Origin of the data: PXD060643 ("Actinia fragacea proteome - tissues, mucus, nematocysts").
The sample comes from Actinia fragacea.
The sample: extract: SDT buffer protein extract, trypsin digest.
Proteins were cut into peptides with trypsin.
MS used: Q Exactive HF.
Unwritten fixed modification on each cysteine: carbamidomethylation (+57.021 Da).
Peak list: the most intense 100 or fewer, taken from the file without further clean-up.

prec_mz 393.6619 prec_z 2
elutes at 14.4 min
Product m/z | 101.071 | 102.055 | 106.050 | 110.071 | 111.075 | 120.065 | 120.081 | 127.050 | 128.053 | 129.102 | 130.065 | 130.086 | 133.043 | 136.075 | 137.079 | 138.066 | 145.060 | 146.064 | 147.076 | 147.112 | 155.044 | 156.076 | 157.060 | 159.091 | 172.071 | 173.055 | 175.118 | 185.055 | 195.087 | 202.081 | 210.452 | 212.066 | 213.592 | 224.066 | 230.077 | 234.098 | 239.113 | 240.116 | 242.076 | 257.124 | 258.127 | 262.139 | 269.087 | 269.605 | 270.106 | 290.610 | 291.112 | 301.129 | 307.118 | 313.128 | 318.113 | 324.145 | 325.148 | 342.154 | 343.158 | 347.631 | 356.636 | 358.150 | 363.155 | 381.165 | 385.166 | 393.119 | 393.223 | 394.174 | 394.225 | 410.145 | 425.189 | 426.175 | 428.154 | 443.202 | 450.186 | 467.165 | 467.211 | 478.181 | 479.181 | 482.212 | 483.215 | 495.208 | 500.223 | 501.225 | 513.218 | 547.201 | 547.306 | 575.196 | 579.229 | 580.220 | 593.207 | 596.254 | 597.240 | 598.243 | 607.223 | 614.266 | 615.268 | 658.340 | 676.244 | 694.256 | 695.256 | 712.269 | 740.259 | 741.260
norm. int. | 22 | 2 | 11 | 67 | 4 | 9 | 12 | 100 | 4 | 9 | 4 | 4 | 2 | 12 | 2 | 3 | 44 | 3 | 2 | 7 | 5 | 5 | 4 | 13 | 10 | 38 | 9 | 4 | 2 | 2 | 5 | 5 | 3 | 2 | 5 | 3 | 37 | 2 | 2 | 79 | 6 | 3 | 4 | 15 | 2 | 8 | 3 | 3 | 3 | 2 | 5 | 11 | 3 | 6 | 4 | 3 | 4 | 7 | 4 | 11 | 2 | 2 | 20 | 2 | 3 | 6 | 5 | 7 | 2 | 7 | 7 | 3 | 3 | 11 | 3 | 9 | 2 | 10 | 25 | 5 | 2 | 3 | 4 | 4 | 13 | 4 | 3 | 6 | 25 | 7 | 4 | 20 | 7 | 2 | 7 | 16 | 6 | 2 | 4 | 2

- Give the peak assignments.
  120.065 [y1 +T] | 257.124 [y2 +H] | 443.202 [y3 +W] | 500.223 [y4 +G] | 614.266 [y5 +N] | 173.055 [b2 +GD] | 102.055 [y1-H2O] | 239.113 [y2-H2O] | 425.189 [y3-H2O] | 482.212 [y4-H2O] | 596.254 [y5-H2O] | 597.240 [y5-NH3] | 712.269 [y6-NH3] | 356.636 [y6-NH3++] | 155.044 [b2-H2O] | 269.087 [b3-H2O] | 145.060 [a2] | 172.071 [internal-NG] | 202.081 [internal-DN-CO] | 230.077 [internal-DN] | 324.145 [internal-WH] | 358.150 [internal-NGW] | 381.165 [internal-GWH] | 495.208 [internal-NGWH] | 110.071 [imm H] | 159.091 [imm W] | 111.075 [imm H iso1] | 146.064 [a2 iso1] | 240.116 [y2-H2O iso1] | 258.127 [y2 iso1] | 325.148 [internal-WH iso1] | 483.215 [y4-H2O iso1] | 501.225 [y4 iso1] | 598.243 [y5-NH3 iso1] | 615.268 [y5 iso1]

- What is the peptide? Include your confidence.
  GDNGWHT
Certainty: high

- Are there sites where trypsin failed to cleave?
  None present.

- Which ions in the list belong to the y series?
  y1, y2, y3, y4 and y5.

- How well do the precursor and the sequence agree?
  The mass error is 0.0 ppm, as the calculated m/z is 393.6619.

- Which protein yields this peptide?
  DELTA-actitoxin-Ate1a (P61915, Actinia tenebrosa), residues 180 to 186; number of other genes with the same peptide: 1.